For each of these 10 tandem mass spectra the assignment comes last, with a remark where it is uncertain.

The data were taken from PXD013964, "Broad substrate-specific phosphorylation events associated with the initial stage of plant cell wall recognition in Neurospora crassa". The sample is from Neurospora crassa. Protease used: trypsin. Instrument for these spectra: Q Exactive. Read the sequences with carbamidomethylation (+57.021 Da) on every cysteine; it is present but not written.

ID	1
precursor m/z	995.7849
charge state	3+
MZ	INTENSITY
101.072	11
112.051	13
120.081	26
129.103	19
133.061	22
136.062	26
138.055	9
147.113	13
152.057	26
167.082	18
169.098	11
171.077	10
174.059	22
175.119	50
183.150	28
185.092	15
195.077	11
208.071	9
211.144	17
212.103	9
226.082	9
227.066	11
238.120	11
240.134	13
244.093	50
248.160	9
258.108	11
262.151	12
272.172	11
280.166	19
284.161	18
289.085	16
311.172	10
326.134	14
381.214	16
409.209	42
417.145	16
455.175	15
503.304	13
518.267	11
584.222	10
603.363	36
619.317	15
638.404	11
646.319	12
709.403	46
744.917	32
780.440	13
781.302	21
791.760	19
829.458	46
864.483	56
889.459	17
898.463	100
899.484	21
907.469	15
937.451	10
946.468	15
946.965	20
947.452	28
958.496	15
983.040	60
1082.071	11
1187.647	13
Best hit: [Acetyl]-MDQPIS[Phospho]EPAS[Phospho]PAAAPDVTPNRPPAVVR
How sure: 90%
Mass error: -5.9 ppm
Measured neutral mass: 2984.333 Da
Explained peaks: 101.072: imm. Q, 174.059: b1, 175.119: y1, 240.134: int. PAA, 289.085: b2, 311.172: int. PAAA, 417.145: b3, 503.304: y9^2, 603.363: y11^2, 638.404: y6, 709.403: y13^2, 744.917: y14^2, 780.440: y15^2, 864.483: y17^2, 983.040: y20-H3PO4^2

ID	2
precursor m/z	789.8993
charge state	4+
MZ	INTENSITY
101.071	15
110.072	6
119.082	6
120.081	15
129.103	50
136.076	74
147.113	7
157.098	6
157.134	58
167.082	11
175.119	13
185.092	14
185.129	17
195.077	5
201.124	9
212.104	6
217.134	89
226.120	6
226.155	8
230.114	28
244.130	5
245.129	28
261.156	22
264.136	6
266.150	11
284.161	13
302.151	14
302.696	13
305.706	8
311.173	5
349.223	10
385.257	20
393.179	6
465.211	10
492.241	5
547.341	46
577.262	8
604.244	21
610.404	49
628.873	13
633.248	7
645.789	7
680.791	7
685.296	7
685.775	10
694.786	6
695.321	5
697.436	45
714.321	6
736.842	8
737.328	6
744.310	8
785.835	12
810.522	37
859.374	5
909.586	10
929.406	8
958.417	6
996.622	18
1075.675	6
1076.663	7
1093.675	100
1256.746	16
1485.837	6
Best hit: ALPFGSEDARS[Phospho]PTYVTQYPSVLSPKPLR
How sure: 45%
Could also be: ALPFGS[Phospho]EDARSPTYVTQYPSVLSPKPLR 20%; ALPFGSEDARSPTY[Phospho]VTQYPSVLSPKPLR 10%; ALPFGSEDARSPT[Phospho]YVTQYPSVLSPKPLR 10%
These differ only in where the modification sits.
Measured neutral mass: 3155.568 Da
Explained peaks (top candidate): 101.071: imm. Q, 120.081: imm. F, 136.076: imm. Y, 157.098: int. PS-CO, 157.134: a2, 167.082: int. PS-H2O, 175.119: y1, 185.092: int. PS, 185.129: b2, 201.124: int. VT, 212.104: int. TQ-H2O, 217.134: int. PF-CO, 226.155: int. PK, 230.114: int. TQ, 245.129: int. PF, 266.150: int. PSV-H2O, 284.161: int. PSV, 302.151: int. PFG, 305.706: y5^2, 349.223: y6^2, 385.257: y3, 393.179: int. TQY, 547.341: y10^2, 610.404: y5, 628.873: y11^2, 633.248: int. PFGSED, 697.436: y6, 810.522: y7, 909.586: y8, 996.622: y9, 1093.675: y10, 1256.746: y11, 1485.837: y13

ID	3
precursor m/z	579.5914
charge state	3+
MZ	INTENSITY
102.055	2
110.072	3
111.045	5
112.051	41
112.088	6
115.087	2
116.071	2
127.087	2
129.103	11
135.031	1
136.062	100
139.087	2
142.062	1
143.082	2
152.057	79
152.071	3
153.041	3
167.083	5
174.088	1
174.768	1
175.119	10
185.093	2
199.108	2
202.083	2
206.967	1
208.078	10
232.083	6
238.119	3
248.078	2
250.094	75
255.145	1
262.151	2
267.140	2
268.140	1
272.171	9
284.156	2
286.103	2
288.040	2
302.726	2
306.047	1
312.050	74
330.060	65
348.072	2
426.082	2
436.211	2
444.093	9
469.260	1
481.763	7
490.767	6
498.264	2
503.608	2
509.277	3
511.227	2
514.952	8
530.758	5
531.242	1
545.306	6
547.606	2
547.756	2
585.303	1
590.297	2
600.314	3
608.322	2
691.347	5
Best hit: TSS[Phospho]PDRQPPTGPSSSR
How sure: 50%
Could also be: TS[Phospho]SPDRQPPTGPSSSR 35%; T[Phospho]SSPDRQPPTGPSSSR 5%
These differ only in where the modification sits.
Measured neutral mass: 1735.752 Da
Explained peaks (top candidate): 112.088: imm. R-NH3, 175.119: y1, 262.151: y2, 267.140: y5^2, 436.211: y4, 585.303: y11^2, 590.297: y6, 691.347: y7

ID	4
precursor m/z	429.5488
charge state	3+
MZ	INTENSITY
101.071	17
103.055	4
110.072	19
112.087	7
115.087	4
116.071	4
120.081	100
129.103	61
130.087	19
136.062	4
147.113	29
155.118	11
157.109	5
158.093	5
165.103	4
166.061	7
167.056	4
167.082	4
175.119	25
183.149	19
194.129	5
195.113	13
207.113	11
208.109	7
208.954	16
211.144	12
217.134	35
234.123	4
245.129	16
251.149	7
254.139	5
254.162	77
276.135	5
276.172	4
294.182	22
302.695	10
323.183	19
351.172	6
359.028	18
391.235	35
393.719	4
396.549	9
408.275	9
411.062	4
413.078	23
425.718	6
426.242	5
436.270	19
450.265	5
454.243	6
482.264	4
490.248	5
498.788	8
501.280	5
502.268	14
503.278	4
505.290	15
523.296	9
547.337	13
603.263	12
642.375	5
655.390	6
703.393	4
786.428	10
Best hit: RPS[Phospho]ISFQPFK
How sure: 95%
Mass error: +2.0 ppm
Measured neutral mass: 1285.625 Da
Explained peaks: 101.071: imm. Q, 112.087: imm. R-NH3, 120.081: imm. F, 129.103: y1-H2O, 130.087: y1-NH3, 147.113: y1, 254.162: b2, 276.172: y2-H2O, 294.182: y2, 323.183: b3-H3PO4, 391.235: y3, 436.270: b4-H3PO4, 501.280: y4-H2O, 502.268: y4-NH3, 523.296: b5-H3PO4, 603.263: b5-H2O

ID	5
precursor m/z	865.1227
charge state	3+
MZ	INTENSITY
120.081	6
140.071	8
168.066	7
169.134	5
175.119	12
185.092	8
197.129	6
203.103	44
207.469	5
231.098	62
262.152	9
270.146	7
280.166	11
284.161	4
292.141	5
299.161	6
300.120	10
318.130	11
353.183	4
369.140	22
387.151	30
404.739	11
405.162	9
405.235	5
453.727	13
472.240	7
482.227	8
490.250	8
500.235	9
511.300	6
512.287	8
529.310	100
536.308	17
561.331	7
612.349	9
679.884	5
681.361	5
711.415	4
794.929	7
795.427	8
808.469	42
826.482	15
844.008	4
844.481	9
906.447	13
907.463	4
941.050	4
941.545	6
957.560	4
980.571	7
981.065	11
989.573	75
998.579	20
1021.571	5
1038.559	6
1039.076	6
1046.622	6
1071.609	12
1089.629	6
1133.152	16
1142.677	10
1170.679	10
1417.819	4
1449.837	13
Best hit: TESSLPGHLRPSVINVPVT[Phospho]PGISR
How sure: 99%
Mass error: +1.5 ppm
Measured neutral mass: 2592.346 Da
Explained peaks: 169.134: int. VP-CO, 175.119: y1, 185.092: int. PS, 197.129: int. VP, 203.103: a2, 231.098: b2, 262.152: y2, 284.161: int. PSV, 292.141: int. PGH, 300.120: b3-H2O, 318.130: b3, 387.151: b4-H2O, 404.739: y8-H3PO4^2, 405.162: b4, 453.727: y8^2, 500.235: b5-H2O, 511.300: y5-H2O, 512.287: y5-NH3, 529.310: y5, 612.349: y6-H3PO4, 681.361: b13^2, 711.415: y7-H3PO4, 794.929: b15^2, 795.427: b15^2+i, 808.469: y8-H3PO4, 844.008: y16-H3PO4^2, 906.447: y8, 941.050: y18-H3PO4^2, 941.545: y18-H3PO4^2+i, 989.573: y19-H3PO4^2, 1021.571: y10-H3PO4, 1038.559: y19^2, 1089.629: y21-H3PO4^2, 1133.152: y22-H3PO4^2, 1417.819: y14-H3PO4

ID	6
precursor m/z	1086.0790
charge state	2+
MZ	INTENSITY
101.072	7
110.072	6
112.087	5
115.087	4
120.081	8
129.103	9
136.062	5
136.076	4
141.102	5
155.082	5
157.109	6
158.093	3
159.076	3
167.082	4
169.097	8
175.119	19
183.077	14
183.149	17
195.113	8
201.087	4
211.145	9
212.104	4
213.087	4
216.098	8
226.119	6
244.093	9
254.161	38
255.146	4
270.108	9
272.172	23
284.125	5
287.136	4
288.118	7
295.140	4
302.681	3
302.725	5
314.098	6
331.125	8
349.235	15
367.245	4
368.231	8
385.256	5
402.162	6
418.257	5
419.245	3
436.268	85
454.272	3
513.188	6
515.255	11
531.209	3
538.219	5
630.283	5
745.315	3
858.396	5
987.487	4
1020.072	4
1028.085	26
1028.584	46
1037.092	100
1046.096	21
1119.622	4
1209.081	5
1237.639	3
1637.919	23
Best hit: RPLS[Phospho]PPPGLGPPGGQQGLPIR
How sure: 90%
Mass error: +1.0 ppm
Measured neutral mass: 2170.143 Da
Explained peaks: 101.072: imm. Q, 112.087: imm. R-NH3, 155.082: int. PG, 157.109: y1-H2O, 158.093: y1-NH3, 175.119: y1, 183.149: int. PL-CO, 195.113: int. PP, 211.145: int. PL, 212.104: int. PGG, 254.161: b2, 349.235: b3-H2O, 367.245: b3, 368.231: y3-NH3, 385.256: y3, 436.268: b4-H3PO4, 1037.092: precursor-H3PO4^2, 1119.622: y11, 1637.919: y17

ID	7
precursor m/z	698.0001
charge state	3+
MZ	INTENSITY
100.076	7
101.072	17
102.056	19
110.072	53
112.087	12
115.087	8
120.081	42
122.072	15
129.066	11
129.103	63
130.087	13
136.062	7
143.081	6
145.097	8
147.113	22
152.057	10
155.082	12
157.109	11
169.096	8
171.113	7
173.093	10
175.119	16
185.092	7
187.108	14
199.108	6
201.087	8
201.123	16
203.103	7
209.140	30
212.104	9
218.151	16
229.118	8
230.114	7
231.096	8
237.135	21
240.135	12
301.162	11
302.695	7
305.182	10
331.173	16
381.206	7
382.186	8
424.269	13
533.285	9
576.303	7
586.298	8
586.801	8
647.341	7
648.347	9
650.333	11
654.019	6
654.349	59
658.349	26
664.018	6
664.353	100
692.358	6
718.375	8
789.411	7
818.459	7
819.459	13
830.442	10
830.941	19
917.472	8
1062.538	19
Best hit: HTSRPS[Phospho]LASSAGAAAAAAESAK
How sure: 30%
Could also be: HT[Phospho]SRPSLASSAGAAAAAAESAK 25%; HTS[Phospho]RPSLASSAGAAAAAAESAK 20%
These differ only in where the modification sits.
Measured neutral mass: 2090.978 Da
Explained peaks (top candidate): 102.056: imm. E, 110.072: imm. H, 112.087: imm. R-NH3, 129.103: y1-H2O, 130.087: y1-NH3, 147.113: y1, 201.123: y2-NH3, 218.151: y2, 305.182: y3, 381.206: b7-H3PO4^2, 576.303: y6, 647.341: y7, 718.375: y8, 789.411: y9, 917.472: y11

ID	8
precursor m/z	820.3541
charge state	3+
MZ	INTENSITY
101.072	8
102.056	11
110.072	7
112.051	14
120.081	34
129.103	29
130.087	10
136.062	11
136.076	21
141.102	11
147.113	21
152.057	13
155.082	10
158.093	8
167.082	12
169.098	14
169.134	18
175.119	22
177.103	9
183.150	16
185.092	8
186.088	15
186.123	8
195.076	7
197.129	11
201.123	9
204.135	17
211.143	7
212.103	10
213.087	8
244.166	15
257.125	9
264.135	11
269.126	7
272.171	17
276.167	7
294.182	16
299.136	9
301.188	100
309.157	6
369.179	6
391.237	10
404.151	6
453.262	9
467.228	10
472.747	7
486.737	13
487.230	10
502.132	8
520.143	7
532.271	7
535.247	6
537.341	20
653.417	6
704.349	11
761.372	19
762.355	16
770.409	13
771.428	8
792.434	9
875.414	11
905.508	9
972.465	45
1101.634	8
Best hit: M[Oxidation]SGLESQTDET[Phospho]VLPLDDEQGAK
How sure: 20%
Could also be: M[Oxidation]S[Phospho]GLESQTDETVLPLDDEQGAK 15%; M[Oxidation]SGLES[Phospho]QTDETVLPLDDEQGAK 15%; M[Oxidation]SGLESQT[Phospho]DETVLPLDDEQGAK 5%
These differ only in where the modification sits.
Measured neutral mass: 2458.040 Da
Explained peaks (top candidate): 101.072: imm. Q, 102.056: imm. E, 129.103: y1-H2O, 130.087: y1-NH3, 147.113: y1, 201.123: y2-NH3, 486.737: y9^2, 532.271: y5, 875.414: y8, 972.465: y9

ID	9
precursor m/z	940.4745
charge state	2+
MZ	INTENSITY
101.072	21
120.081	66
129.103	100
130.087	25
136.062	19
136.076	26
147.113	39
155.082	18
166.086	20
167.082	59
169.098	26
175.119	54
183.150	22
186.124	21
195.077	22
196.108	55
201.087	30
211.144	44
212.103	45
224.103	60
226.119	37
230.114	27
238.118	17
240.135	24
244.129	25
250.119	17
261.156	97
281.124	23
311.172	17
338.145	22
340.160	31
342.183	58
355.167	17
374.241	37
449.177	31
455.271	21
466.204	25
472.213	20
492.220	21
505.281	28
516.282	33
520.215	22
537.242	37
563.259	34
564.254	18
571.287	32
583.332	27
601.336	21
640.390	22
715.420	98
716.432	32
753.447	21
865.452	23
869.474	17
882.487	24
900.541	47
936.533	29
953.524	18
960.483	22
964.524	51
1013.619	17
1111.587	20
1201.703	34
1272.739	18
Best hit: TS[Phospho]PNQASTIGKPLMINK
How sure: 85%
Could also be: T[Phospho]SPNQASTIGKPLMINK 15%
These differ only in where the modification sits.
Mass error: +3.7 ppm
Measured neutral mass: 1878.934 Da
Explained peaks (top candidate): 101.072: imm. Q, 129.103: y1-H2O, 130.087: y1-NH3, 147.113: y1, 244.129: y2-NH3, 261.156: y2, 340.160: int. PNQ, 342.183: int. PLM, 374.241: y3, 455.271: int. PLMI, 505.281: y4, 601.336: y5-NH3, 715.420: y6, 900.541: y8, 1013.619: y9, 1201.703: y11, 1272.739: y12

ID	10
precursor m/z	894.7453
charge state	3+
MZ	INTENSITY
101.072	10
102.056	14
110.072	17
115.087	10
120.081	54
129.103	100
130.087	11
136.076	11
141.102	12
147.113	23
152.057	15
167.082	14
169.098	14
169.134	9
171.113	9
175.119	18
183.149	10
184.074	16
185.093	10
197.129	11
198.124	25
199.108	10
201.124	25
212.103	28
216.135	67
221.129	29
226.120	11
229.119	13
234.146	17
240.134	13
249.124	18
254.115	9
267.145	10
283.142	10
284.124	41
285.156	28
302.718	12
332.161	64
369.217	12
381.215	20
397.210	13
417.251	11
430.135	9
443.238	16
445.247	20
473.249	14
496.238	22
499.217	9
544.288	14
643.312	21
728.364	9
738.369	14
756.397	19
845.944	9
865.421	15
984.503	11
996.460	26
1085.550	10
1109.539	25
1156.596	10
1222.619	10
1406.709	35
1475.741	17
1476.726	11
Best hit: TFT[Phospho]LPADISSDSPNATDILFDFSK
How sure: 75%
Could also be: TFTLPADISSDS[Phospho]PNATDILFDFSK 15%
These differ only in where the modification sits.
Measured neutral mass: 2681.214 Da
Explained peaks (top candidate): 120.081: imm. F, 129.103: y1-H2O, 130.087: y1-NH3, 147.113: y1, 216.135: y2-H2O, 221.129: a2, 234.146: y2, 249.124: b2, 283.142: int. PNA, 284.124: int. PAD, 332.161: b3-H3PO4, 381.215: y3, 397.210: int. LPAD, 430.135: b3, 445.247: b4-H3PO4, 496.238: y4, 499.217: int. PNATD, 643.312: y5, 728.364: b7-H3PO4, 738.369: y6-H2O, 756.397: y6, 984.503: y8, 1085.550: y9, 1156.596: y10